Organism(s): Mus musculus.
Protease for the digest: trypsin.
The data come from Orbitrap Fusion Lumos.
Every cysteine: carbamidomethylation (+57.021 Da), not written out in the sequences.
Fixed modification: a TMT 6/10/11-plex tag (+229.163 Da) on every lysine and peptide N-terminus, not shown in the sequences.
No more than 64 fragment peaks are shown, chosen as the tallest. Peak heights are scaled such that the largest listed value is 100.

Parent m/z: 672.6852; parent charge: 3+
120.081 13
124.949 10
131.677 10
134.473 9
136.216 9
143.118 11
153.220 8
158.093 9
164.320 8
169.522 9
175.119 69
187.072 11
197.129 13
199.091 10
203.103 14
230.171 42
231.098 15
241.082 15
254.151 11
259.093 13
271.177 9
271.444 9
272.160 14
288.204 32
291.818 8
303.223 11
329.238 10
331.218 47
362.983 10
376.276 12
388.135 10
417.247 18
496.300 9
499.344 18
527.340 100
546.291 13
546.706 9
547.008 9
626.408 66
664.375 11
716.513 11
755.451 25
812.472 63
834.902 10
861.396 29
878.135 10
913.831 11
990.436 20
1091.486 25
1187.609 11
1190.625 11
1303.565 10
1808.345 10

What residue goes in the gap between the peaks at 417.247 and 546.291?
A residue mass of 129.043, that of glutamate (E), matches the observed gap of 129.044.

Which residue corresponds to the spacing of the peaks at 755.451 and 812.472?
The spacing of 57.021 matches glycine (G), whose residue mass is 57.021.

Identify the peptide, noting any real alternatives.
TPVVEGLTEGEEEELR
Reliability: high

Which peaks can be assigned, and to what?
{"y1-NH3": 158.093, "y1": 175.119, "int. EG": 187.072, "int. PV": 197.129, "int. TE-CO": 203.103, "cleaved tag": 230.171, "int. TE": 231.098, "int. EE-H2O": 241.082, "int. GLT-H2O": 254.151, "int. EE": 259.093, "y2-NH3": 271.177, "int. GLT": 272.160, "y2": 288.204, "a1": 303.223, "b1": 331.218, "int. EEE": 388.135, "y3": 417.247, "a3": 499.344, "b3": 527.340, "y4": 546.291, "b4": 626.408, "b5": 755.451, "b6": 812.472, "y15-NH3++": 834.902, "y7": 861.396, "y8": 990.436, "y9": 1091.486}

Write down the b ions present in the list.
b1, b3, b4, b5 and b6.

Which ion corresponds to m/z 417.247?
The signal at m/z 417.247 is annotated y3: the last 3 residues (ELR), charge 1+.